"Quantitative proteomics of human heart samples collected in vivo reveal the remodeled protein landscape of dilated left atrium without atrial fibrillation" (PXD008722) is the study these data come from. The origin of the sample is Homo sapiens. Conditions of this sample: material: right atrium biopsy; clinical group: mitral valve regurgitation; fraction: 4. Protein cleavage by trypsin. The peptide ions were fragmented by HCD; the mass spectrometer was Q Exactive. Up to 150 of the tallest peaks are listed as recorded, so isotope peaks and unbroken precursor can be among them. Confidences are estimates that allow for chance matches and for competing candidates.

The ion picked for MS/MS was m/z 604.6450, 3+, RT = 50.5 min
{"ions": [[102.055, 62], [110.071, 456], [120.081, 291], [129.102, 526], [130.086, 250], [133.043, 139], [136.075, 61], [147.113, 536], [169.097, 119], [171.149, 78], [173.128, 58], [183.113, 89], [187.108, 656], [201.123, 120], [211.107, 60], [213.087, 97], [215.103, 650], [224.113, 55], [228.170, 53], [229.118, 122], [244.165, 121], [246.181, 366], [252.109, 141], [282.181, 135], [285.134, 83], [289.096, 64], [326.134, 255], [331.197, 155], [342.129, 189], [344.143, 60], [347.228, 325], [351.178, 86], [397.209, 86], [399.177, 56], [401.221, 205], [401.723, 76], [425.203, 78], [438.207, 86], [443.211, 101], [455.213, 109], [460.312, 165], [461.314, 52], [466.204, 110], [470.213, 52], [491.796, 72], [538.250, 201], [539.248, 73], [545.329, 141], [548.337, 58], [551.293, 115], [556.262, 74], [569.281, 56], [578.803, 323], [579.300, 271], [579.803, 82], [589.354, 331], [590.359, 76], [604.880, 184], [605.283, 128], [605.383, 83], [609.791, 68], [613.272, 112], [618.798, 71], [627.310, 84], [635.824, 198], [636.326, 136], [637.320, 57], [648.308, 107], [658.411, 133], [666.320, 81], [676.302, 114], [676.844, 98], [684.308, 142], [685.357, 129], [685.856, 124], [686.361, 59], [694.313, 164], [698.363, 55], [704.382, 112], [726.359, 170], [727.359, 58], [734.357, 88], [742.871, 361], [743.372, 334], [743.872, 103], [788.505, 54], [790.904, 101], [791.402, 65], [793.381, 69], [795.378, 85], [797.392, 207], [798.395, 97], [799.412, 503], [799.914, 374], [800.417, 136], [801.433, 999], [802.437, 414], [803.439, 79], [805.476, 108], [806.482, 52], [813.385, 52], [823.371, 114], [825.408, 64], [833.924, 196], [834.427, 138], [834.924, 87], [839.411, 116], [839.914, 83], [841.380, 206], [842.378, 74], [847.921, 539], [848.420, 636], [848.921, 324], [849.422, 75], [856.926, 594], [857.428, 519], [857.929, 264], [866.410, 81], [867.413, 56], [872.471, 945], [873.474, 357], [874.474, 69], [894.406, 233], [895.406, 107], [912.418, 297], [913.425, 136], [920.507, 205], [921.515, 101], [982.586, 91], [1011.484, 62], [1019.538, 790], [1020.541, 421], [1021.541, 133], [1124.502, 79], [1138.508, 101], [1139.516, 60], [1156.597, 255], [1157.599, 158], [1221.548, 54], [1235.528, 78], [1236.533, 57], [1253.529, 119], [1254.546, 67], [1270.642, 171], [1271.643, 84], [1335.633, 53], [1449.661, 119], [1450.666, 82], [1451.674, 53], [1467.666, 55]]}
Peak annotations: 147.113 = y(1) | 246.181 = y(2) | 347.228 = y(3) | 460.312 = y(4) | 589.354 = y(5) | 704.382 = y(6) | 801.433 = y(7) | 401.221 = y(7)^2 | 872.471 = y(8) | 1019.538 = y(9) | 1156.597 = y(10) | 578.803 = y(10)^2 | 1270.642 = y(11) | 635.824 = y(11)^2 | 685.357 = y(12)^2 | 742.871 = y(13)^2 | 799.412 = y(14)^2 | 856.926 = y(15)^2 | 215.103 = b(2) | 443.211 = b(4) | 793.381 = b(7) | 1011.484 = b(9) | 129.102 = y(1)-H2O | 130.086 = y(1)-NH3 | 228.170 = y(2)-H2O | 627.310 = y(11)-NH3^2 | 676.844 = y(12)-NH3^2 | 734.357 = y(13)-NH3^2 | 790.904 = y(14)-NH3^2 | 847.921 = y(15)-H2O^2 | 848.420 = y(15)-NH3^2 | 425.203 = b(4)-H2O | 187.108 = a(2) | 169.097 = int(AP) | 173.128 = int(TV-CO) | 183.113 = int(TV-H2O) | 201.123 = int(TV) | 211.107 = int(S(+27.99)L-H2O) | 213.087 = int(PD) | 224.113 = int(NH-CO) | 229.118 = int(S(+27.99)L) | 252.109 = int(NH) | 285.134 = int(HF) | 326.134 = int(S(+27.99)LD-H2O) | 342.129 = int(PDE) | 344.143 = int(S(+27.99)LD) | 351.178 = int(VNH) | 399.177 = int(NHF) | 455.213 = int(PDEL) | 466.204 = int(DVNH) | 470.213 = int(NHFA) | 556.262 = int(PDELT) | 102.055 = E immonium | 110.071 = H immonium | 120.081 = F immonium | 401.723 = y(7)^2 M+1 | 461.314 = y(4) M+1 | 579.300 = y(10)^2 M+1 | 579.803 = y(10)^2 M+2 | 590.359 = y(5) M+1 | 636.326 = y(11)^2 M+1 | 685.856 = y(12)^2 M+1 | 686.361 = y(12)^2 M+2 | 743.372 = y(13)^2 M+1 | 743.872 = y(13)^2 M+2 | 791.402 = y(14)-NH3^2 M+1 | 799.914 = y(14)^2 M+1 | 800.417 = y(14)^2 M+2 | 802.437 = y(7) M+1 | 803.439 = y(7) M+2 | 848.921 = y(15)-NH3^2 M+1 | 849.422 = y(15)-NH3^2 M+2 | 857.428 = y(15)^2 M+1 | 857.929 = y(15)^2 M+2 | 873.474 = y(8) M+1 | 874.474 = y(8) M+2 | 1020.541 = y(9) M+1 | 1021.541 = y(9) M+2 | 1157.599 = y(10) M+1 | 1271.643 = y(11) M+1
Interpretation: VS(+27.99)LDVNHFAPDELTVK - 0.90
Formula: C81H126N20O27 | Calculated monoisotopic mass: 1810.9101 Da | Error: +1.7 ppm | Bonds covered: 15 of 15 | Protein match: Heat shock protein beta-1 (HSPB1, P04792) | Protein positions: 97-112 | Taxon: Homo sapiens | Observed mass: 1810.913 Da | Residues whose order the peaks leave open: none